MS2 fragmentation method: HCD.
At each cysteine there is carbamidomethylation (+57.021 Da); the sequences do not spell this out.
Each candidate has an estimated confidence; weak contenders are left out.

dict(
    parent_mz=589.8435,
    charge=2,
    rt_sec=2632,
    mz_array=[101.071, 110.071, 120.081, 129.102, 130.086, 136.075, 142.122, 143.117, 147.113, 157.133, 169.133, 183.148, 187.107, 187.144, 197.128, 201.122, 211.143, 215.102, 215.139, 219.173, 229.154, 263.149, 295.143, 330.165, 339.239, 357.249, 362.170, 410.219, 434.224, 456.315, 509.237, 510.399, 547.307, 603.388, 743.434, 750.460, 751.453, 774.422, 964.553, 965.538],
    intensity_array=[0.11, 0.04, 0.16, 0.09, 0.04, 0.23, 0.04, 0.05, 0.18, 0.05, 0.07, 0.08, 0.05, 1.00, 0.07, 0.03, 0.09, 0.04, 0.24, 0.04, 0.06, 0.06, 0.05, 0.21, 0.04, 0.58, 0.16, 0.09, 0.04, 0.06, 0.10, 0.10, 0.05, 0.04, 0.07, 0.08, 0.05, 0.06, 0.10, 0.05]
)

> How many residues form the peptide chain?
The peptide is 10 residues long.

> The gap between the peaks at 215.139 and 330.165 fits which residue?
Observed difference: 115.026. Matching residue: aspartate (D). Residue mass: 115.027.

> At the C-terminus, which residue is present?
Lysine, i.e. K.

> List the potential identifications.
TLDVFFVPLK
Chance of being right: 99%
Other possibilities: -

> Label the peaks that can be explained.
147.113	y1
357.249	y3
456.315	y4
603.388	y5
750.460	y6
964.553	y8
215.139	b2
330.165	b3
129.102	y1-H2O
130.086	y1-NH3
339.239	y3-H2O
197.128	b2-H2O
187.144	a2
183.148	internal PL-CO
187.107	internal DV-CO
211.143	internal PL
215.102	internal DV
295.143	internal FF
362.170	internal DVF
509.237	internal DVFF
120.081	immonium F

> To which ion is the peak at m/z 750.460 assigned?
m/z 750.460 is labelled y6, which refers to the last 6 residues (FFVPLK), charge 1+.

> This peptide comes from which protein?
CDKN2A-interacting protein (CDKN2AIP, Q9NXV6), residues 477 to 486.